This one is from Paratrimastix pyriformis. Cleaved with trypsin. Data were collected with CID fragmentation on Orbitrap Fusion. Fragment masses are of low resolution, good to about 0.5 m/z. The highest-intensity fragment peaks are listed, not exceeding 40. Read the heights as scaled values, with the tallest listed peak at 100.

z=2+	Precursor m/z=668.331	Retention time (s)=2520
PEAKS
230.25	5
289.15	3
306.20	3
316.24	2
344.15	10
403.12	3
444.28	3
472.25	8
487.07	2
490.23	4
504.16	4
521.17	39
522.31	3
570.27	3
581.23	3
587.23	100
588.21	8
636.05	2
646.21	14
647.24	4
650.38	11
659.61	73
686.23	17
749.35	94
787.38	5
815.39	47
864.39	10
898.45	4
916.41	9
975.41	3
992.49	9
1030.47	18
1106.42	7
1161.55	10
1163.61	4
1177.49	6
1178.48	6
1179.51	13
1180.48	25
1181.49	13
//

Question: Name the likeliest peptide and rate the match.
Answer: [TMT6plex]-NQDVETNMR [0.99]

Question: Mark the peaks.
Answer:
  587.23 b3
  749.35 y6
  659.61 precursor-H2O(2+)
  815.39 b5
  521.17 y4
  1030.47 b7
  686.23 b4
  650.38 y5
  344.15 b1
  864.39 y7
  1161.55 b8
  916.41 b6
  992.49 y8
  472.25 b2
  588.21 b3 isotope
  787.38 a5
  898.45 b6-H2O
  504.16 y4-NH3
  570.27 b3-NH3
  289.15 y2-NH3
  522.31 y4 isotope
  306.20 y2
  403.12 y3-NH3
  444.28 a2
  975.41 y8-NH3
  316.24 a1

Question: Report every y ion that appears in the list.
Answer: y2, y4, y5, y6, y7 and y8.

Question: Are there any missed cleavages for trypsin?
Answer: No missed cleavages.

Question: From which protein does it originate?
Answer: glutamate--tRNA ligase (PAPYR_6554, A0ABQ8UM84), residues 358 to 366.

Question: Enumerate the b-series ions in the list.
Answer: b1, b2, b3, b4, b5, b6, b7 and b8.